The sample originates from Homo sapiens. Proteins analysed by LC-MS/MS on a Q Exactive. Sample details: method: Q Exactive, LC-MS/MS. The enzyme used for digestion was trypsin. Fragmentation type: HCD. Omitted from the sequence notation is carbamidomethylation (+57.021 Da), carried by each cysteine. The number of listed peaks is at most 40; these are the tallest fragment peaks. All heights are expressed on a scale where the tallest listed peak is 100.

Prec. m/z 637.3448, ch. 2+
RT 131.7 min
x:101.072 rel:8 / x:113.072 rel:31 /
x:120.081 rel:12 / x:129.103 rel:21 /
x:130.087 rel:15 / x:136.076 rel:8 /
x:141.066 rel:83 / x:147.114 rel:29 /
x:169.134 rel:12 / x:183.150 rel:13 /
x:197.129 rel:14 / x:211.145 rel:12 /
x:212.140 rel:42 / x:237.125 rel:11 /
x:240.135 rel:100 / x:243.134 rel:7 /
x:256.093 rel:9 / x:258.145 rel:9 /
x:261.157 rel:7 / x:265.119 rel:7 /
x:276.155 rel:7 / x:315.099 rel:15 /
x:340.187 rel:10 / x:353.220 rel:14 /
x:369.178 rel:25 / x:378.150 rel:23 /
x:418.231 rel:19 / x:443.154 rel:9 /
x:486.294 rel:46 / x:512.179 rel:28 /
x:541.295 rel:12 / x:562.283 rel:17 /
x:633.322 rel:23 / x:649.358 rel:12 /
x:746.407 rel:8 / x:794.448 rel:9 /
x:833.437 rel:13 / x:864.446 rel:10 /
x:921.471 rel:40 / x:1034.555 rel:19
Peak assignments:
147.114	y1+
276.155	y2+
486.294	y4+
649.358	y5+
864.446	y7+
921.471	y8+
1034.555	y9+
141.066	b1+
240.135	b2+
353.220	b3+
129.103	y1-H2O+
130.087	y1-NH3+
258.145	y2-H2O+
113.072	a1+
212.140	a2+
183.150	int(PL-CO)
211.145	int(PL)
243.134	int(LE)
340.187	int(PLE)
101.072	imm. Q
136.076	imm. Y
First choice: (+43.01)-PVIGSQYPLEK
Probability: 0.99
Runners-up: none
Mods: carbamylation on the N-terminus
Formula: C58H92N14O18
Mass error: +2.9 ppm
Protein: Quinone oxidoreductase (CRYZ, Q08257)
Protein positions: 297-307
Taxon: Homo sapiens
Neutral mass: 1272.675 Da